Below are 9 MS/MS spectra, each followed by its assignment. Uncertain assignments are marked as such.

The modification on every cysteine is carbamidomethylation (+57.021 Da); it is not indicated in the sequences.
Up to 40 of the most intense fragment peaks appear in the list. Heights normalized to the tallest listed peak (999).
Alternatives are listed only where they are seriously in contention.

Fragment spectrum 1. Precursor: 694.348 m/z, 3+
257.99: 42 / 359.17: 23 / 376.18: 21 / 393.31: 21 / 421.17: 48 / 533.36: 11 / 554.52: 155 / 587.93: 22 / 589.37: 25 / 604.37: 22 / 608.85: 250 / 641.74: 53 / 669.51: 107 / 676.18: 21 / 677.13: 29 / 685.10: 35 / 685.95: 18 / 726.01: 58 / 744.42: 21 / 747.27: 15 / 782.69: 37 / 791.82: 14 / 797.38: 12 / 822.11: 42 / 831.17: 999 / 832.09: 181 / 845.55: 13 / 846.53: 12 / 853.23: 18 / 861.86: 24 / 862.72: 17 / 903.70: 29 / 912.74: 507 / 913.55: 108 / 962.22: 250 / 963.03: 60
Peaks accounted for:
- 589.37: y5
- 587.93: y10^2+
- 669.51: y11^2+ +Y
- 726.01: y12^2+ +L
- 782.69: y13^2+ +L
- 831.17: y14^2+ +P
- 554.52: y14^3+
- 912.74: y15^2+ +Y
- 608.85: y15^3+
- 962.22: y16^2+ +V
- 257.99: b3 +SAV
- 421.17: b4 +Y
- 744.42: b7 +PLL
- 861.86: b15^2+
Putative peptide: SAVYPLLYRDGEQTEPSR
Estimated confidence: 99%
Bonds covered: 9 of 17; Neutral mass: 2080.022 Da

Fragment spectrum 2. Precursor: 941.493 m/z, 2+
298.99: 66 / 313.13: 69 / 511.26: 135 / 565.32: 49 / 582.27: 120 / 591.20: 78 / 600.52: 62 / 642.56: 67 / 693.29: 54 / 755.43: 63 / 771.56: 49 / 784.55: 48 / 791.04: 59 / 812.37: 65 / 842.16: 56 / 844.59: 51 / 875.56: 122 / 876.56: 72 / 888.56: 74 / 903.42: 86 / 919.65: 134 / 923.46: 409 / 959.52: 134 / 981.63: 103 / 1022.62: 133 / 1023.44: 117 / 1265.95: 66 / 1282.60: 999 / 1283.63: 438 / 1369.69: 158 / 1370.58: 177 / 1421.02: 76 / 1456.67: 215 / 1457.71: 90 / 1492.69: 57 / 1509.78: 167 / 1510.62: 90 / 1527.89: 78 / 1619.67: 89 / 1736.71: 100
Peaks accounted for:
- 875.56: y7
- 1022.62: y8 +F
- 1369.69: y11 +SPY
- 1456.67: y12 +S
- 1527.89: y13 +A
- 1509.78: b14
- 791.04: y14-H2O^2+
- 582.27: b7-H2O
- 1492.69: b14-NH3
- 1282.60: y10 or b12
- 876.56: y7 isotope
- 1457.71: y12 isotope
- 1510.62: b14 isotope
Putative peptide: AVLAASSPYFCDQVLLK
Estimated confidence: 99%
Bonds covered: 6 of 16; Neutral mass: 1880.971 Da

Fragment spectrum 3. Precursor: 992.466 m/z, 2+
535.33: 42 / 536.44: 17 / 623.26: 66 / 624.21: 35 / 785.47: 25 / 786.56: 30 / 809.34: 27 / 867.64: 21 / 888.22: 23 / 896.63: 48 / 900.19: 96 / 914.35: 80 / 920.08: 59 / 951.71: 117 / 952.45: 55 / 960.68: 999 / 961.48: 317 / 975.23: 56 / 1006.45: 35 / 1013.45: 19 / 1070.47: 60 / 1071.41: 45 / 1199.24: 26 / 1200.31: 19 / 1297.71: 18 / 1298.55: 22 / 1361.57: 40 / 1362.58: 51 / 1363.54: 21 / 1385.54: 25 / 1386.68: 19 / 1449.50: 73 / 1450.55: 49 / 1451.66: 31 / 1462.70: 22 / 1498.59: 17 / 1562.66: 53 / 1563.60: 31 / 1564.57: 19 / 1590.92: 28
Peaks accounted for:
- 623.26: y5
- 809.34: y7 +SV
- 1013.45: y9 +GM(+15.99)
- 1070.47: y10 +G
- 1362.58: y12 +YE
- 1449.50: y13 +S
- 1562.66: y14 +L
- 900.19: y16^2+ +HV
- 535.33: b5
- 785.47: b7 +SY
- 914.35: b8 +E
- 1361.57: b13
- 1462.70: b14 +T
- 536.44: b5 isotope
- 624.21: y5 isotope
- 1071.41: y10 isotope
- 1363.54: y12 isotope
- 1450.55: y13 isotope
- 1563.60: y14 isotope
Putative peptide: KGHVLSYEGGM(+15.99)SVTQCSK
Estimated confidence: 99%
Bonds covered: 10 of 17; Neutral mass: 1982.917 Da

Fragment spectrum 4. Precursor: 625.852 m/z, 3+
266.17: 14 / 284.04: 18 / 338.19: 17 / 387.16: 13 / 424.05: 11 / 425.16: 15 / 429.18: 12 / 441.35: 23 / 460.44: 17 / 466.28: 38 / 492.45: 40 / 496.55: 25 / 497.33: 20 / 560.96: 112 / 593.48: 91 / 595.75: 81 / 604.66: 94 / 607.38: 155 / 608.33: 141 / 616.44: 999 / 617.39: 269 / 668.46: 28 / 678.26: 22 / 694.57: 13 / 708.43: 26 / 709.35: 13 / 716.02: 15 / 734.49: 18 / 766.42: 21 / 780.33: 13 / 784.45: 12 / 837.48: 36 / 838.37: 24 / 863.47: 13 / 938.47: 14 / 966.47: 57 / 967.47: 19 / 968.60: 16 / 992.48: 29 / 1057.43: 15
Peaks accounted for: nothing assigned
Putative peptide: none found
Neutral mass: 1874.534 Da

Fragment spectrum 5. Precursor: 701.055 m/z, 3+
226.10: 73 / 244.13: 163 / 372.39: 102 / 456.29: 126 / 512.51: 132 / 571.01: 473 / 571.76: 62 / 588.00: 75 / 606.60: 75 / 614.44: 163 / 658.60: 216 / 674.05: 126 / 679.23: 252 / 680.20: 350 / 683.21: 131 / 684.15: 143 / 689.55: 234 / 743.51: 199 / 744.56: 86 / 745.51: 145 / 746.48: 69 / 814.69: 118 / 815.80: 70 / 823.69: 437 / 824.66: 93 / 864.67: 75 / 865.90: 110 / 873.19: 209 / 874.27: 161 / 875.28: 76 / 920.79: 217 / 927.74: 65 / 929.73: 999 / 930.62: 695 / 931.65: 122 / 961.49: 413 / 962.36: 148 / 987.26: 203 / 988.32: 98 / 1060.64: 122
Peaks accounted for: nothing assigned
Putative peptide: not identified
Neutral mass: 2100.143 Da

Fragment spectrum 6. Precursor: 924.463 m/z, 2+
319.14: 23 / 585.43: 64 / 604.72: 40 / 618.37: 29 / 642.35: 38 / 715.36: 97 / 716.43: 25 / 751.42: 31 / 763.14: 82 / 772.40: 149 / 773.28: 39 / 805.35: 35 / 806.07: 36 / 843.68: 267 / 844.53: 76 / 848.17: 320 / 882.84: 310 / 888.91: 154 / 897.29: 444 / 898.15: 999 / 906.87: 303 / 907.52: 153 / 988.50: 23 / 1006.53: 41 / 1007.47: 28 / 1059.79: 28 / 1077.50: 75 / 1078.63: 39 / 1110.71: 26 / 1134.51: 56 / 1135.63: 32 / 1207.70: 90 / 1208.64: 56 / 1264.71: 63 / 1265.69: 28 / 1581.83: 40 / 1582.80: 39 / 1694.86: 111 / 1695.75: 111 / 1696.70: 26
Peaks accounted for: nothing assigned
Putative peptide: unidentified
Neutral mass: 1846.911 Da

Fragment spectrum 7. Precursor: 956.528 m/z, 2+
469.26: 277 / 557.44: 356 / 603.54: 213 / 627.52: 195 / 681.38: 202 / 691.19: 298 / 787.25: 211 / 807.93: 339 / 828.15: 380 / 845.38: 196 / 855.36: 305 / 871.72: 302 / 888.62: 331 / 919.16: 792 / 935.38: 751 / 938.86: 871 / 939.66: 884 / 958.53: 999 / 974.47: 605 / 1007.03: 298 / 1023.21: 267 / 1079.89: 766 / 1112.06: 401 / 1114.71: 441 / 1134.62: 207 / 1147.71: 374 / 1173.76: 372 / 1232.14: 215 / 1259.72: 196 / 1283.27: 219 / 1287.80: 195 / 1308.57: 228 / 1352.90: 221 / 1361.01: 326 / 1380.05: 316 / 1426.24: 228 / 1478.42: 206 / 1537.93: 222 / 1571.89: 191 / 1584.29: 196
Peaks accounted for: nothing assigned
Putative peptide: unassigned
Neutral mass: 1911.041 Da

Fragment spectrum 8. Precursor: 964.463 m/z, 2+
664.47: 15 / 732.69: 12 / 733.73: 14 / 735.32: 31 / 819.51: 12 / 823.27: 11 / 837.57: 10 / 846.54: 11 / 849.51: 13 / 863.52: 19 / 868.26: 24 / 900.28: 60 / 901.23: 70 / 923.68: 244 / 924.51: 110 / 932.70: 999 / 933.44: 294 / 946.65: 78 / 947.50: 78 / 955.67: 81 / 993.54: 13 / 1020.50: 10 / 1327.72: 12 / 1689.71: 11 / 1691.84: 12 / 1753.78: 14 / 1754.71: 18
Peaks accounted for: nothing assigned
Putative peptide: none found
Neutral mass: 1926.911 Da

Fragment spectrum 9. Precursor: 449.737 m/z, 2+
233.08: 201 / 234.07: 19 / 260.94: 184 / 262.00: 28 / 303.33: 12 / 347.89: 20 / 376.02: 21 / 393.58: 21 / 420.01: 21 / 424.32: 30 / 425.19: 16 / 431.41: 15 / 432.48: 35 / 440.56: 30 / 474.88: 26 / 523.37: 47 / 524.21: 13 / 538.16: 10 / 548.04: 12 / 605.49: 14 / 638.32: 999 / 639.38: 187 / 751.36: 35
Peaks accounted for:
- 424.32: y4
- 523.37: y5 +V
- 638.32: y6 +D
- 751.36: y7 +I
- 260.94: b2 +FI
- 233.08: a2
- 524.21: y5 isotope
- 639.38: y6 isotope
Putative peptide: FIDVGGYK
Estimated confidence: 80%
Neutral mass: 897.459 Da

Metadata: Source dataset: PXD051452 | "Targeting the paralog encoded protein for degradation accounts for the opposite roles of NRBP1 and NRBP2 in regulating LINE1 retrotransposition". Species of origin: Homo sapiens. The digest was prepared with trypsin. Fragment tolerance: 0.5 m/z.